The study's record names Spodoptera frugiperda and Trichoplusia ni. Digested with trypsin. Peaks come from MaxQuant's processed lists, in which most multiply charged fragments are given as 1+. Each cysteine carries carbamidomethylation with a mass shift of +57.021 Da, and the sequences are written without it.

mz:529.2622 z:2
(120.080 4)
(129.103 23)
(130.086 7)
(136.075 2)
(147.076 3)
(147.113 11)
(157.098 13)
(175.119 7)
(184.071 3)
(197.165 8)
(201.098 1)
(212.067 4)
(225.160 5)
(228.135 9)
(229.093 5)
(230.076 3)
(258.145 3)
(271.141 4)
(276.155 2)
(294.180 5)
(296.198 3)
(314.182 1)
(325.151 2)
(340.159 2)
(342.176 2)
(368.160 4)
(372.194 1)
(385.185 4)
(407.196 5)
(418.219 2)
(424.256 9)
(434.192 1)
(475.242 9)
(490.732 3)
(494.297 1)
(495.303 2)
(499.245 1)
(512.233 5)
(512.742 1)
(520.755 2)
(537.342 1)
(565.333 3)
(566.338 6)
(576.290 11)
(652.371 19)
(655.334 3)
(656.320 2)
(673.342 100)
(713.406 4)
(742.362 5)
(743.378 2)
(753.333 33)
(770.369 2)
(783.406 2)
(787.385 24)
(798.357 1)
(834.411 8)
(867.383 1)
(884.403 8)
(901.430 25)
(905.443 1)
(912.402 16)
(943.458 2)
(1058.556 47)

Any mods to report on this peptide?
Yes (carbamylation on the N-terminus).

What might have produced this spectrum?
[Carbamyl]-LNNPTGGWR, probability 85%

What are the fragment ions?
| m/z | ion |
|---|---|
| 175.119 | y1 |
| 418.219 | y3 |
| 475.242 | y4 |
| 576.290 | y5 |
| 673.342 | y6 |
| 787.385 | y7 |
| 901.430 | y8 |
| 157.098 | b1 |
| 271.141 | b2 |
| 385.185 | b3 |
| 655.334 | y6-H2O |
| 656.320 | y6-NH3 |
| 884.403 | y8-NH3 |
| 368.160 | b3-NH3 |
| 129.103 | a1 |
| 520.755 | precursor-NH3 2+ |
| 201.098 | int NN-CO |
| 229.093 | int NN |

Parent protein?
40S ribosomal protein S12 (SFRICE_002296, A0A2H1WRS6, Spodoptera frugiperda), residues 383 to 391 (other genes whose proteins hold it: 3).

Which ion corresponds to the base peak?
m/z 673.342: y6, the last 6 residues (PTGGWR), charge 1+.

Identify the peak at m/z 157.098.
Ion b1 is the peak at m/z 157.098: the first residue (L), charge 1+.

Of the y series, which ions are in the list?
y1, y3, y4, y5, y6, y7 and y8.